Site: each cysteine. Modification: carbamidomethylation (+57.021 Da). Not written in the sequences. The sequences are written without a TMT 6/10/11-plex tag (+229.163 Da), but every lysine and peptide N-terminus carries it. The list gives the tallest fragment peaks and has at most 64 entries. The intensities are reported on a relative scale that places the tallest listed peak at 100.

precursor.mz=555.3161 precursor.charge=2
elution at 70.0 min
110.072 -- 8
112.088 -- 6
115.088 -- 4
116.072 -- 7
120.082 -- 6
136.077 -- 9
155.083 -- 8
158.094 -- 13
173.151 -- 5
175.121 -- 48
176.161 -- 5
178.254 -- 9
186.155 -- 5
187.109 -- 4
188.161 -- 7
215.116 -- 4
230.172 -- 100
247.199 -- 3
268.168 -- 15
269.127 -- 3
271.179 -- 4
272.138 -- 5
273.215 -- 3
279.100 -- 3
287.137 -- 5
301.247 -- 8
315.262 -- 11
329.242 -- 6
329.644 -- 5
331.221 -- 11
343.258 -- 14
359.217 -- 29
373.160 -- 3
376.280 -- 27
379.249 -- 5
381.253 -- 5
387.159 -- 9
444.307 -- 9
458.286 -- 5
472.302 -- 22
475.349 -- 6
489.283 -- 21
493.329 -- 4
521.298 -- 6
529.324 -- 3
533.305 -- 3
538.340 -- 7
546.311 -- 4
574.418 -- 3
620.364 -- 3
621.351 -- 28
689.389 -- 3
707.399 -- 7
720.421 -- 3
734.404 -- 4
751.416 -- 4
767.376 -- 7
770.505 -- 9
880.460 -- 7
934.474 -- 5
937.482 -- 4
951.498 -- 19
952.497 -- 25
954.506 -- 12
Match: LYDVTGGR
Match probability: 0.95
Calculated mass: 1108.6080 Da
Matched intensity: 41%
Backbone bonds with an ion: 4 of 7
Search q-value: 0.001
Precursor neutral mass: 1108.618 Da
Residues whose order the peaks leave open: Y2-D3, T5-G7
Labelled peaks: 112.088 [R-17 immonium] | 136.077 [Y immonium] | 158.094 [y1-17] | 175.121 [y1] | 215.116 [y2-17] | 230.172 [intact tag] | 272.138 [y3-17] | 315.262 [a1] | 343.258 [b1] | 489.283 [y5] | 546.311 [prec-18^2+] | 621.351 [b3] | 720.421 [b4] | 767.376 [y7]

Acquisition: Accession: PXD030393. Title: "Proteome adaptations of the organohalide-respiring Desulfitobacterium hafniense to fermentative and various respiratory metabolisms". The sample under study is from Desulfitobacterium hafniense DCB-2. Recorded for this sample: strain: DCB-2; material: cells; extract: OFF-Gel peptide fraction; fraction: 07. Protein cleavage by trypsin. Instrument: Orbitrap Fusion Lumos; fragmentation: HCD.